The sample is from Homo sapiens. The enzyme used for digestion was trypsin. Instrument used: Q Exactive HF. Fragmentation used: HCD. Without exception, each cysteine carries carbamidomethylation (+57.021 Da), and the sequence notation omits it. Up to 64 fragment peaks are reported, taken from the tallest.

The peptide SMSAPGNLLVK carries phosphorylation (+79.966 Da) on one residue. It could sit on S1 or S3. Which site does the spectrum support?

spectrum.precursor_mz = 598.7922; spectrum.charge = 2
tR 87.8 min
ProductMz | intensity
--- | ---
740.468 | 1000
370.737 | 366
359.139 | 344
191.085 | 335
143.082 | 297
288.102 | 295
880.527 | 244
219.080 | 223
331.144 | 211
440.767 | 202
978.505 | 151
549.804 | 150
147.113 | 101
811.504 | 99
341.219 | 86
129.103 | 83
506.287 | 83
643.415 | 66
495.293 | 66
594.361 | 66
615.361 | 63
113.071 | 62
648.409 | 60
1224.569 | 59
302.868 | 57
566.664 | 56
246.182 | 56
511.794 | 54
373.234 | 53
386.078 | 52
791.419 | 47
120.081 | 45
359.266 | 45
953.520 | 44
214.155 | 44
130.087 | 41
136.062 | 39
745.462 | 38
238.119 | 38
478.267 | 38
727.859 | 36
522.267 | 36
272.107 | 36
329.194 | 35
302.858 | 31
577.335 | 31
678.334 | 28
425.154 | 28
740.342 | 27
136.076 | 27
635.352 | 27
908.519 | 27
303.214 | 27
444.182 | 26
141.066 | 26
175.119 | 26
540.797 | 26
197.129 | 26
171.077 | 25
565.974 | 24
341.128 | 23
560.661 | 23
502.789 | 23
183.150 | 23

Looking at b2 at 219.080 and y9 at 978.505, the match is with S3, not with S1. The peptide is SMS(+79.97)APGNLLVK; the site is S3.

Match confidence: 99%
Identified fragments:
- y1, 147.11
- y2, 246.18
- y3, 359.27
- y6, 643.42
- y7, 740.47
- y7++, 370.74
- y8, 811.50
- y9, 978.51
- b2, 219.08
- b3, 386.08
- y1-H2O, 129.10
- y1-NH3, 130.09
- y9-H3PO4, 880.53
- y9-H3PO4++, 440.77
- y10-H3PO4++, 506.29
- b3-H3PO4, 288.10
- b4-H3PO4, 359.14
- b8-H3PO4, 740.34
- a2, 191.09
- p-H3PO4++, 549.80
- internal NLL, 341.22
- internal PGNLL, 495.29
- internal PGNLLV, 594.36